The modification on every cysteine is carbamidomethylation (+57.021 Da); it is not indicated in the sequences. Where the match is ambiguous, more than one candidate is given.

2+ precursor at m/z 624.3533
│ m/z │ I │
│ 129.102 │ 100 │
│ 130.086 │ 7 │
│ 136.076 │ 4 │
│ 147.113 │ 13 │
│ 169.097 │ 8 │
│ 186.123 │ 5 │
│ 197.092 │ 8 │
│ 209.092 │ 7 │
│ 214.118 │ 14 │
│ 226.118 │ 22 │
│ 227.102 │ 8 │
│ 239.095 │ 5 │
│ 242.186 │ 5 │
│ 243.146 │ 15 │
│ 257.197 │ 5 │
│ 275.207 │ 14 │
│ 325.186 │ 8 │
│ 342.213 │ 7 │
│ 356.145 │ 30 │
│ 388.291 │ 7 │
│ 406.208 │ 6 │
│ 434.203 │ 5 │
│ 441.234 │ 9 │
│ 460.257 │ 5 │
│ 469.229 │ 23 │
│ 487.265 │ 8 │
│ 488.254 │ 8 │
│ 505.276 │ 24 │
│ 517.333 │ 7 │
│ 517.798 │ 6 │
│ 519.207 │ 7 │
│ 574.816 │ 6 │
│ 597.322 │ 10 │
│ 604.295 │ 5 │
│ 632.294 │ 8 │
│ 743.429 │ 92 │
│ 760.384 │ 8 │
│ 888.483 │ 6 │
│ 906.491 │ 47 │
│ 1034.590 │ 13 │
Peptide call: VNKYPEEIKK (99%)
PTMs: none
Molecular formula: C57H94N14O17
Calculated mass: 1246.6921 Da
Error: -0.1 ppm
Share of listed intensity explained: 87%
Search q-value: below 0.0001
Species: Mytilus edulis
Measured neutral mass: 1246.692 Da
Stretches of unproven order: P5-E6
Explained peaks: 129.102 (y1-H2O), 130.086 (y1-NH3), 136.076 (imm. Y), 147.113 (y1), 186.123 (a2), 197.092 (b2-NH3), 209.092 (int PE-H2O), 214.118 (b2), 227.102 (int PE), 242.186 (int IK), 243.146 (int NK), 257.197 (y2-H2O), 275.207 (y2), 325.186 (b3-NH3), 342.213 (b3), 356.145 (int PEE), 388.291 (y3), 406.208 (int NKY), 469.229 (int PEEI), 487.265 (b4-H2O), 488.254 (b4-NH3), 505.276 (b4), 517.333 (y4), 517.798 (y8++), 519.207 (int YPEE), 574.816 (y9++), 597.322 (int PEEIK), 743.429 (y6), 888.483 (y7-H2O), 906.491 (y7), 1034.590 (y8)

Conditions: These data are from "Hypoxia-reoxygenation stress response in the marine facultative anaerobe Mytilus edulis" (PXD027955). Taxon: Mytilus edulis. Sample conditions: material: digestive gland mitochondria; extract: phosphoprotein enrichment; treatment: normoxic control. Protein cleavage by trypsin. Instrument = Q Exactive.